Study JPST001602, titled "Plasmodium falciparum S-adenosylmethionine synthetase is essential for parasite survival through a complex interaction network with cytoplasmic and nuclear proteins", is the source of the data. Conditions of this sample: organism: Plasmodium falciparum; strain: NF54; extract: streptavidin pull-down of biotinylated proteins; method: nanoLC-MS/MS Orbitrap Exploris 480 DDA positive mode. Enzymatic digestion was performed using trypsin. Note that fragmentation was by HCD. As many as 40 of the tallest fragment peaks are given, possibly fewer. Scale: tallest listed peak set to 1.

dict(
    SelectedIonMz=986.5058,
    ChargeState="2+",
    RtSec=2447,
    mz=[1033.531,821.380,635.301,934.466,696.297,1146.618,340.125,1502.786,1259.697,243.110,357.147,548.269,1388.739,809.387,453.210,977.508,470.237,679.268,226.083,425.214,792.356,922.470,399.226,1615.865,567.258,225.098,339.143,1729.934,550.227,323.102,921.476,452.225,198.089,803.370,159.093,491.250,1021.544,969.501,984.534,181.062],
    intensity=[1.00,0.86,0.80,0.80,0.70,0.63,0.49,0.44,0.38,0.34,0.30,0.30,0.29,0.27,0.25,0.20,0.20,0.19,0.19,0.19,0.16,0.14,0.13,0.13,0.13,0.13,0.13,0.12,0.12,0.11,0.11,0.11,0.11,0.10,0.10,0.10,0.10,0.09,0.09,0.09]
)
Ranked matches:
1. QNNLNELIVLWSGNTEK [90%]
Modified residues: none
Formula: C86H138N24O29
Monoisotopic mass: 1971.0062 Da
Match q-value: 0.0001
Fragment matches: 159.093 [Imm-W], 225.098 [b2-H2O], 226.083 [b2-NH3], 243.110 [b2], 339.143 [b3-H2O], 340.125 [b3-NH3], 357.147 [b3], 452.225 [b4-H2O], 453.210 [b4-NH3], 470.237 [b4], 491.250 [y4], 548.269 [y5], 567.258 [b5-NH3], 635.301 [y6], 696.297 [b6-NH3], 803.370 [y7-H2O], 809.387 [b7-NH3], 821.380 [y7], 921.476 [b8-H2O], 922.470 [y16++], 934.466 [y8], 977.508 [prec-H2O++], 1021.544 [b9-NH3], 1033.531 [y9], 1146.618 [y10], 1259.697 [y11], 1388.739 [y12], 1502.786 [y13], 1615.865 [y14], 1729.934 [y15]